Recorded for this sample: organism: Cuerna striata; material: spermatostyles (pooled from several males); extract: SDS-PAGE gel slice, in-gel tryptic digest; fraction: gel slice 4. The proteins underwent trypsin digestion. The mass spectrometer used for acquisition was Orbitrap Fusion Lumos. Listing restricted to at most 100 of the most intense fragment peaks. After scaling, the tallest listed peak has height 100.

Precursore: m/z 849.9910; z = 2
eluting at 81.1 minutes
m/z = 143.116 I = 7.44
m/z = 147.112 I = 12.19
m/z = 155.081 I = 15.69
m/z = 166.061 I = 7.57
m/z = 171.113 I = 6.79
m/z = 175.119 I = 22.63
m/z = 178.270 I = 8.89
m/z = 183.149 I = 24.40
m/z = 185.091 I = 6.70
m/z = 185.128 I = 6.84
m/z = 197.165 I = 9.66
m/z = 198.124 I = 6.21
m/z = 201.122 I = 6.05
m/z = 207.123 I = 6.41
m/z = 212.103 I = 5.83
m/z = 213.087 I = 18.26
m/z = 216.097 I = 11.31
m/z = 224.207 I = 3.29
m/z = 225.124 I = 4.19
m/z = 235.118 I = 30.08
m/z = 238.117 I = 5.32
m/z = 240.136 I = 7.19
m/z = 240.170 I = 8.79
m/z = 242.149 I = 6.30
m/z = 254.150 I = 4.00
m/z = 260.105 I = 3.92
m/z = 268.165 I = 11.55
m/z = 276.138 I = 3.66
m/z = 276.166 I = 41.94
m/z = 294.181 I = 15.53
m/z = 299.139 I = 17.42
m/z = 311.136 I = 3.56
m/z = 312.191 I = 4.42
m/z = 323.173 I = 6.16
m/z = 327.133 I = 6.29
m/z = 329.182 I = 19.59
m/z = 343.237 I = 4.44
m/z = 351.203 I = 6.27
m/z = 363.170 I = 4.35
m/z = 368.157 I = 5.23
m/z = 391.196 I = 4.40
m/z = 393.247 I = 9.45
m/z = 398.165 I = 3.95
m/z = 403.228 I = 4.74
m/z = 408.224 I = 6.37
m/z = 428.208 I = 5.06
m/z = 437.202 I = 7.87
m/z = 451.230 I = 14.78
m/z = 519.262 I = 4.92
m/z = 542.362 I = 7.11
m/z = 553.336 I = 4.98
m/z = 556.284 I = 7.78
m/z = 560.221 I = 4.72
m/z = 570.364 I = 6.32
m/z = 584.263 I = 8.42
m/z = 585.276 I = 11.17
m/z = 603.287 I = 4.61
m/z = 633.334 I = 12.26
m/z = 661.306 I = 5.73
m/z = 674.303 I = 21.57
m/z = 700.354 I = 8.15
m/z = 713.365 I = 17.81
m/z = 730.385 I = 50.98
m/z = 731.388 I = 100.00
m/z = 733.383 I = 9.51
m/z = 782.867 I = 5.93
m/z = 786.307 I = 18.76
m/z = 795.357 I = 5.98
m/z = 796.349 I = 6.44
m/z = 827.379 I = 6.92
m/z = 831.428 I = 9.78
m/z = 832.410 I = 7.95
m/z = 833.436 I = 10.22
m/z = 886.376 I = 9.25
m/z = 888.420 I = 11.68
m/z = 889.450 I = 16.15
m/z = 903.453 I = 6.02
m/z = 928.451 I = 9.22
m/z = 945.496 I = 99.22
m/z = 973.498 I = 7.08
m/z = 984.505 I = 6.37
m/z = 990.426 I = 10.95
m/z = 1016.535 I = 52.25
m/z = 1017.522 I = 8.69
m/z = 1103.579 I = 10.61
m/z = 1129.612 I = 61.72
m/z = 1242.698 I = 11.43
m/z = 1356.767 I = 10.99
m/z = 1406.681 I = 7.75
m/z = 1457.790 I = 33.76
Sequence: KITNLLAPGILSSDTR
Match confidence: confident
Not ruled out: none close
Monoisotopic mass: 1697.9676 Da
Error: -0.1 ppm
Bond coverage: 9 of 15
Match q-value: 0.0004
Annotated peaks: y(1)+ at 175.12, y(2)+ at 276.17, y(3)+ at 391.20, y(9)+ at 945.50, y(10)+ at 1016.54, y(11)+ at 1129.61, y(12)+ at 1242.70, y(13)+ at 1356.77, y(14)+ at 1457.79, b(3)+ at 343.24, b(5)+ at 570.36, y(6)-NH3+ at 661.31, y(8)-NH3+ at 831.43, b(5)-NH3+ at 553.34, a(5)+ at 542.36, int(PGI) at 268.17, int(ITN) at 329.18